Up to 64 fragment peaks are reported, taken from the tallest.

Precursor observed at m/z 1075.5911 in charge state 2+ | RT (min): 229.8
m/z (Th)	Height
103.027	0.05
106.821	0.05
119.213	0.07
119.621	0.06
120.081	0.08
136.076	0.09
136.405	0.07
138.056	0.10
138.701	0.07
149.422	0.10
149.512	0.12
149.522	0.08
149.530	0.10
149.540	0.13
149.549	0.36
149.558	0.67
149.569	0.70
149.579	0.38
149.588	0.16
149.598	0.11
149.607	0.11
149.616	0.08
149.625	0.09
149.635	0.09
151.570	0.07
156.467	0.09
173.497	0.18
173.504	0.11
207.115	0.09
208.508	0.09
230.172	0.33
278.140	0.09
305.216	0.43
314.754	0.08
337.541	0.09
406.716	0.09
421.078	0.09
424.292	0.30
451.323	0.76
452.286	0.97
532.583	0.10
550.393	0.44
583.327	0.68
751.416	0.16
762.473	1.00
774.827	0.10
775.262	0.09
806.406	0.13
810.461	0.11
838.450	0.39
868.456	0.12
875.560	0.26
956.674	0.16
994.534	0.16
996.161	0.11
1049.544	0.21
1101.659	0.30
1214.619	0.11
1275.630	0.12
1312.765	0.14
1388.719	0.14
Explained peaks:
- 120.081: imm F
- 305.216: cleaved tag
- 424.292: a1
- 451.323: y1
- 452.286: b1
- 550.393: y2
- 583.327: b2
- 751.416: b4
- 762.473: y4
- 810.461: a5
- 838.450: b5
- 875.560: y5
- 1049.544: b7
- 1101.659: y7
- 1275.630: b9
- 1312.765: y9
- 1388.719: b10
Call: [TMTpro]-FMPASPNPELPDVK[TMTpro], firm
Modifications: a TMTpro tag on the N-terminus and a TMTpro tag on K14
Formula: C86[13C]14H158N18[15N]4O27S
Monoisotopic mass: 2149.1739 Da
Explained intensity: 51%
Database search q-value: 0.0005
From protein: Vitamin D-binding protein (GC, Q3MHN5)
Protein positions: 313-326
Protein's organism: Bos taurus
Precursor neutral mass: 2149.168 Da
Specificity: one end was not made by the enzyme
Order taken from the database: P3-A4, P6-N7, P8-E9, P11-D12

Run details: The sample material stems from Mus musculus. Proteins were proteolysed with trypsin. Acquisition: HCD on Orbitrap Fusion.